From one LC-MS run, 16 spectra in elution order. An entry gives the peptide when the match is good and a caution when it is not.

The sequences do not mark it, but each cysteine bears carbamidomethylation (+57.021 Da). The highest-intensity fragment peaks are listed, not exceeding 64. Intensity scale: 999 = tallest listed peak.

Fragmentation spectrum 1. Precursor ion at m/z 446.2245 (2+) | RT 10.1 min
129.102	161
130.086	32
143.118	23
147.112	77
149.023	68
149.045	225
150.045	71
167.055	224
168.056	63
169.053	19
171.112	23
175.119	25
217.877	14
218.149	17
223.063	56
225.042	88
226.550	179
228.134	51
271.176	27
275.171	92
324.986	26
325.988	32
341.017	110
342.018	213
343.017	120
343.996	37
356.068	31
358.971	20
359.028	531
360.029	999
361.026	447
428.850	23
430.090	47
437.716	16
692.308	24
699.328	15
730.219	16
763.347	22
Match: KAASEEEK
Probability correct: 70%
Lower-ranked matches: KAEEEASK 10%; another sequence or form 20%
More than one peptide fits the precursor and some of the fragments.
Peak labels for the first candidate: y1 +K 147.112, y6 692.308, y7 +A 763.347, b3 +KAA 271.176, y1-18 129.102, y1-17 130.086, precursor-17^2 437.716

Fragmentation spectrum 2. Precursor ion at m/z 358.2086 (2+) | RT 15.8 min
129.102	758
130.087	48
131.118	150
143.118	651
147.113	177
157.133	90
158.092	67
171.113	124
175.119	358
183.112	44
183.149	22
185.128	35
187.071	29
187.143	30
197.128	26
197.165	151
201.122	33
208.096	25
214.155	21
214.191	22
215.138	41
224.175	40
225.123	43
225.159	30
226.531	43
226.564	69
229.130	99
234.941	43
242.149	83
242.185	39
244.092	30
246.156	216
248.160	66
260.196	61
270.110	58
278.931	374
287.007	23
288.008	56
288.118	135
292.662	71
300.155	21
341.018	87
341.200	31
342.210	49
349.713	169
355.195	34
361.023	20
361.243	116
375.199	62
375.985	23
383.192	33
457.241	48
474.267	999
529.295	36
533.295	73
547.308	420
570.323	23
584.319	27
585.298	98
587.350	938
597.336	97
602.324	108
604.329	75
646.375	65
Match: not identified

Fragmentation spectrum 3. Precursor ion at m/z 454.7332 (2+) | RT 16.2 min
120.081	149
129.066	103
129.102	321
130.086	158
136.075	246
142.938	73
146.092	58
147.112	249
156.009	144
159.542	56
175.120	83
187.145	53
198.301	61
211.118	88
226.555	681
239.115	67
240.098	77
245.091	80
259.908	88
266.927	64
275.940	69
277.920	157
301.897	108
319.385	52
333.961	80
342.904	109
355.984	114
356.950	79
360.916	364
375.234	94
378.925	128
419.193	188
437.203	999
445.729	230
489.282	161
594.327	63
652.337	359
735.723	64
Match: QQYNSLR
Probability correct: 85%
Lower-ranked matches: another sequence or form 15%
Peak labels: y1 +R 175.120, y3 +SL 375.234, y4 +N 489.282, y5 +Y 652.337, b2-18 239.115, b2-17 240.098, precursor-18^2 445.729, immonium Y 136.075

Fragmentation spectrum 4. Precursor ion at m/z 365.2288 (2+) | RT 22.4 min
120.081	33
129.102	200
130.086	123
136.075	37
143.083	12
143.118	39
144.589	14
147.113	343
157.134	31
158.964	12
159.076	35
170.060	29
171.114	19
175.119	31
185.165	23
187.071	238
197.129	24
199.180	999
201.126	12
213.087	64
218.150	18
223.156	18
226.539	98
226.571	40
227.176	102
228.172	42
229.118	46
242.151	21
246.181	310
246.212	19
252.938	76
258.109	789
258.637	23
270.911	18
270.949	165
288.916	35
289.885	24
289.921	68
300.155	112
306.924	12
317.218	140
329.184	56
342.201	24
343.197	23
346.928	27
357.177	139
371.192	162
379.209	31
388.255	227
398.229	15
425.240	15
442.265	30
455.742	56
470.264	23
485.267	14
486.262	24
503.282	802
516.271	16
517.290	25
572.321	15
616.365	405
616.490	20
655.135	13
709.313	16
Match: LIDAAVK
Probability correct: 95%
Peak labels: y1 +K 147.113, y2 +V 246.181, y3 +A 317.218, y4 +A 388.255, y5 +D 503.282, y6 +I 616.365, b2 +LI 227.176, b3 +D 342.201, y1-18 129.102, y1-17 130.086, y2-18 228.172, y5-18 485.267, a2 199.180, AA internal 143.083, AV-28 internal 143.118, DA-28 internal 159.076, AV internal 171.114, DA internal 187.071, ID internal 229.118, AAV internal 242.151, DAA internal 258.109, IDA internal 300.155, DAAV internal 357.177, IDAA internal 371.192

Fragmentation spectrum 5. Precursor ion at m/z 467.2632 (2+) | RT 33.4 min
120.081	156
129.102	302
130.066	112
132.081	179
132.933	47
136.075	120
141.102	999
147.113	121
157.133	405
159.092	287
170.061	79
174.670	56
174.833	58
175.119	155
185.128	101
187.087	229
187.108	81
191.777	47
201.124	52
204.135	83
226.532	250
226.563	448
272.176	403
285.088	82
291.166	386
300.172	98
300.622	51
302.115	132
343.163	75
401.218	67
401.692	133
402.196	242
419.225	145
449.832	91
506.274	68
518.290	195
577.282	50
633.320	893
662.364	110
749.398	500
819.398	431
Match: AISGVMTVR
Probability correct: 70%
Lower-ranked matches: another sequence or form 30%
Peak labels: y1 +R 175.119, y4 +MTV 506.274, y6 +GV 662.364, y7 +S 749.398, b2 +AI 185.128, a2 157.133
Probably mixed in: LWDVQSGK/2 at m/z 466.75, with y1 147.113, y2 204.135, y3 291.166, b2 300.172, y4 419.225, y5 518.290, y6 633.320, y7 819.398

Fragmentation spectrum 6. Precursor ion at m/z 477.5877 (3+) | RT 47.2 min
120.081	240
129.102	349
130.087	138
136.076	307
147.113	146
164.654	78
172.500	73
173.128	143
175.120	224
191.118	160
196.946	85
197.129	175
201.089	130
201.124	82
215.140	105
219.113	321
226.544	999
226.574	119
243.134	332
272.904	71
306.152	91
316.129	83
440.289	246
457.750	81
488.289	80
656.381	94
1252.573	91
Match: no confident match

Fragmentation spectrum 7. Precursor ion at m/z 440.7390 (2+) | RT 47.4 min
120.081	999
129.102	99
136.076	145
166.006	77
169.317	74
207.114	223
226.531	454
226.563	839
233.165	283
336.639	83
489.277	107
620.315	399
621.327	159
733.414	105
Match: FLMSNLR
Probability correct: 85%
Lower-ranked matches: another sequence or form 15%
Peak labels: y4 489.277, y5 +M 620.315, y6 +L 733.414, a2 233.165, immonium F 120.081

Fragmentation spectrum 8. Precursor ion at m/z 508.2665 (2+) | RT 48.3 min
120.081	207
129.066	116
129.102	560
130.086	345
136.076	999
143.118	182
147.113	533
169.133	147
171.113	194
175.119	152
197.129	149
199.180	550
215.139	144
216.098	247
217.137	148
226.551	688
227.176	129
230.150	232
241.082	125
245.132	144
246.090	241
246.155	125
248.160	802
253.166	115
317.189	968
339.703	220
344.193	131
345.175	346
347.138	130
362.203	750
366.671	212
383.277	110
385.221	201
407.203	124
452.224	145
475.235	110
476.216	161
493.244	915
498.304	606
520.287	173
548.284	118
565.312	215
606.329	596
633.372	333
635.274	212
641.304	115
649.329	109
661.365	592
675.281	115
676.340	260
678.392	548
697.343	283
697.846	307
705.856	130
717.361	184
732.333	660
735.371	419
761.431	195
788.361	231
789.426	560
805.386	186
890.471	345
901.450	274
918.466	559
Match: GLIPMEEAR
Probability correct: 80%
Lower-ranked matches: another sequence or form 20%
Peak labels: y1 +R 175.119, y2 +A 246.155, y5 +MEE 635.274, y6 +P 732.333, y6^2 366.671, b2 +GL 171.113, a2 143.118

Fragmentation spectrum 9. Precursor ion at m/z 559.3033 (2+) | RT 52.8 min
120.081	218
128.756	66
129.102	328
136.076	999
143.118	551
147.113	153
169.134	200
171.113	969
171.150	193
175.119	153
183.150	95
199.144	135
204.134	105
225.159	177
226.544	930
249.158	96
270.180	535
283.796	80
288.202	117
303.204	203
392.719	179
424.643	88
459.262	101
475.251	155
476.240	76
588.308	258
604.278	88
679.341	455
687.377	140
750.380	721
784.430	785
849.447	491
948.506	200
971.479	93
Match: GIYPVEGLGGR
Probability correct: 95%
Peak labels: y1 +R 175.119, y5 459.262, y6 +E 588.308, y7 +V 687.377, y8 +P 784.430, y8^2 392.719, b2 +GI 171.113, a2 143.118, immonium Y 136.076

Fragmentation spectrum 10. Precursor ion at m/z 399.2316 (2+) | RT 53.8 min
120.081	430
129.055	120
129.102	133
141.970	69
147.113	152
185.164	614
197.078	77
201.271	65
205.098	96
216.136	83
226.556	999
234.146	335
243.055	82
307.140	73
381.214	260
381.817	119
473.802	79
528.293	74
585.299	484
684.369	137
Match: LVGFFSK
Probability correct: 90%
Peak labels: y1 +K 147.113, y2 +S 234.146, y3 +F 381.214, y5 +GF 585.299, y6 +V 684.369, y1-18 129.102, y2-18 216.136, a2 185.164, GF internal 205.098, immonium F 120.081

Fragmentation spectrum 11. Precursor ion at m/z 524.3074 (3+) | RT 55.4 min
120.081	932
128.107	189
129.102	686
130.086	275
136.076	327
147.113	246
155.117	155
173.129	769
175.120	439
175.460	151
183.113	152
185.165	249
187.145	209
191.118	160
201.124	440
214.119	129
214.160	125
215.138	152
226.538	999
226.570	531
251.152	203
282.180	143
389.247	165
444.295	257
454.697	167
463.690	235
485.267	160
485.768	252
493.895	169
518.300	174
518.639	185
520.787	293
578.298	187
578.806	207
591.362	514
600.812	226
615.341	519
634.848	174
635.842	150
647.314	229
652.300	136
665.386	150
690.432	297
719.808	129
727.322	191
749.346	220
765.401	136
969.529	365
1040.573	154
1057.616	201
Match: QLGSKPGNVVFGLVR
Probability correct: 90%
Peak labels: y1 +R 175.120, y4 +GLV 444.295, y5 +F 591.362, y6 +V 690.432, y10 1057.616, y13^2 +GSK 665.386, precursor-18^3 518.300, precursor-17^3 518.639, immonium F 120.081

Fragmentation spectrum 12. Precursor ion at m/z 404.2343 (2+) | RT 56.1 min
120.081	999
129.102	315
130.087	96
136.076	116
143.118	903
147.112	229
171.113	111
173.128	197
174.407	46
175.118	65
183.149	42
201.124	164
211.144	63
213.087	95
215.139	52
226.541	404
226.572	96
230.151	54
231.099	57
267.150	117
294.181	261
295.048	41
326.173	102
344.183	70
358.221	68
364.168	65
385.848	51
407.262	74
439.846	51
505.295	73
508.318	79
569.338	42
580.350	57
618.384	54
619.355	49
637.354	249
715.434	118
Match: GIETLFK
Probability correct: 85%
Lower-ranked matches: another sequence or form 15%
Peak labels: y1 +K 147.112, y2 +F 294.181, y3 +L 407.262, y4 +T 508.318, y5 +E 637.354, b2 +GI 171.113, y1-18 129.102, y1-17 130.087, a2 143.118, ET-18 internal 213.087, TL internal 215.139, ET internal 231.099, IET-18 internal 326.173, IET internal 344.183, immonium F 120.081

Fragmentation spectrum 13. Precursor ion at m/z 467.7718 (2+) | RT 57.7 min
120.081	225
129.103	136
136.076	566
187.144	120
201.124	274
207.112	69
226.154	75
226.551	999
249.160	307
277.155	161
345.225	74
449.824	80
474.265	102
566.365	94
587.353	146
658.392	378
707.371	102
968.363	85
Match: YLALELGR
Probability correct: 90%
Peak labels: y3 +LGR 345.225, y4 +E 474.265, y5 +L 587.353, y6 +A 658.392, b2 +YL 277.155, a2 249.160, immonium Y 136.076

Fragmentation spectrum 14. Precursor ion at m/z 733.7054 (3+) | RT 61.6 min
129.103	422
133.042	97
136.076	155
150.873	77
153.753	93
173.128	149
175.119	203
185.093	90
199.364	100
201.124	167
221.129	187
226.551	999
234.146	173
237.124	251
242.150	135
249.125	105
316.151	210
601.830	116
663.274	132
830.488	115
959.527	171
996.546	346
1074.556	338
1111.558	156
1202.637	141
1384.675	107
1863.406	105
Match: ISDVSAIECLDPQTHSVISK
Probability correct: 90%
Peak labels: y2 +SK 234.146, y9 996.546, y10 +D 1111.558, y12 +CL 1384.675, b2 +IS 201.124, b3 +D 316.151, y1-18 129.103, a2 173.128, immonium C(cam) 133.042

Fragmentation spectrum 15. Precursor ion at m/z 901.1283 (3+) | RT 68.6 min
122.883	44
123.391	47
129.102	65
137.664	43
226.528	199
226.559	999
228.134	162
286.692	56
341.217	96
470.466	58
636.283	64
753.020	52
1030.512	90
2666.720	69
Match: LNILLGATKPESEVTQEEIETACR
Probability correct: 60%
Lower-ranked matches: another sequence or form 40%
Peak labels: y5 636.283, b2 +LN 228.134, b3 +I 341.217

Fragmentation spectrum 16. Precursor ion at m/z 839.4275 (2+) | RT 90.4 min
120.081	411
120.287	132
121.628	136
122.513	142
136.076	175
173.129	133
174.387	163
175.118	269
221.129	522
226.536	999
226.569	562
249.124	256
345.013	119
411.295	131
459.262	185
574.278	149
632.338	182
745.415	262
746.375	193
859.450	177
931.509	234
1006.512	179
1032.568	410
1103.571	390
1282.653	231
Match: unidentified

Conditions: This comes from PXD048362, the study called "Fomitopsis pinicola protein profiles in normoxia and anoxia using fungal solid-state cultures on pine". Sample from Fomitopsis pinicola. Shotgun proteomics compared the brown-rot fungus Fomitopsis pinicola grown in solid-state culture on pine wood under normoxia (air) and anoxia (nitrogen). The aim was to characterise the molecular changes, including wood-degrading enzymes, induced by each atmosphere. Protease used: trypsin. The measurements were made on Orbitrap Exploris 480.